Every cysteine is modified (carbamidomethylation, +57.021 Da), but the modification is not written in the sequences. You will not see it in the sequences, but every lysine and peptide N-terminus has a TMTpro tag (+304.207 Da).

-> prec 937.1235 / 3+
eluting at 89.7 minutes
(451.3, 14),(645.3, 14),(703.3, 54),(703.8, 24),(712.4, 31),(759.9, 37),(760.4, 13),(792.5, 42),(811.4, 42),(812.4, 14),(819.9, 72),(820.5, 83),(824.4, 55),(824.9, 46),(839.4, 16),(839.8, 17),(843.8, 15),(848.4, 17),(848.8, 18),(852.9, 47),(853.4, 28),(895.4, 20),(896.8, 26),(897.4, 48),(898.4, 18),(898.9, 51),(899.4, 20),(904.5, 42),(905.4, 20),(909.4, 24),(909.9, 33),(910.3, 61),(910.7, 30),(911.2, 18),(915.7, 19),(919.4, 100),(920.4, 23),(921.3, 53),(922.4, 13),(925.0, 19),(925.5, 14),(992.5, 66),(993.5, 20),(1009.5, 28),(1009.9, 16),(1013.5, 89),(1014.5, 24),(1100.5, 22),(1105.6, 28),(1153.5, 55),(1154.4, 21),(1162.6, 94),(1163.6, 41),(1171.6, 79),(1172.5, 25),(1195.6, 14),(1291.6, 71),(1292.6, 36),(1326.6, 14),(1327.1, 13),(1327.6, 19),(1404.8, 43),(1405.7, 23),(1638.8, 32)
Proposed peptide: DYEVSDSAPHLEGLAEFQENVR (confidence 0.99)
Mods: only the fixed ones; Precursor mass error: -1.4 ppm; Explained intensity: 60%; Bonds covered: 14 of 21; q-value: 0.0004; Organism: Homo sapiens; Neutral mass: 2808.349 Da; Residues the ladder does not order: Y2-E3, S5-D6, P9-H10, Q18-R22
Ions assigned: y(5) 645.3; y(6) 792.5; y(7) 921.3; y(8) 992.5; y(9) 1105.6; y(10) 1162.6; y(11) 1291.6; y(12) 1404.8; y(14) 1638.8; y(14)(2+) 819.9; y(16)(2+) 898.9; y(21)(2+) 1195.6; b(3) 712.4; b(4) 811.4; b(6) 1013.5; b(7) 1100.5; b(8) 1171.6; b(10)(2+) 703.8; b(11)(2+) 759.9; b(12)(2+) 824.4; b(13)(2+) 852.9; b(14)(2+) 909.9; b(16)(2+) 1009.5; b(8)-18 1153.5; b(13)-18(2+) 843.8; b(4) 13C 812.4; y(7) 13C 922.4; y(8) 13C 993.5; b(6) 13C 1014.5; b(8)-18 13C 1154.4; y(10) 13C 1163.6; b(8) 13C 1172.5; y(11) 13C 1292.6

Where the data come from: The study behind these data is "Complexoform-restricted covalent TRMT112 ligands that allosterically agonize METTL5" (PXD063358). The biological material was derived from Homo sapiens. Ramos cells treated with competitors (50 µM, 3 h) then alkyne probes (10 µM, 1 h); lysate click-conjugated to biotin-azide, streptavidin-enriched, on-bead trypsin digest, TMT labelled, fractionated; C18 nanoLC, Orbitrap MS3-based TMT quantification. Experimental condition: strain: Ramos; material: cells; extract: streptavidin enrichment of probe-labelled proteins (protein-directed ABPP); method: TMT multiplex, MS3, Orbitrap; multiplexed conditions: DMSO or competitors FWG-1A, FWG-1B, FWG-2A, FWG-2B (50 µM, 3 h) followed by alkyne probes FWG-3A, FWG-3B, FWG-4A, FWG-4B (10 µM, 1 h); fraction: 05. The enzyme used for digestion was trypsin. Fragmentation technique: CID. Fragment tolerance: 0.5 m/z.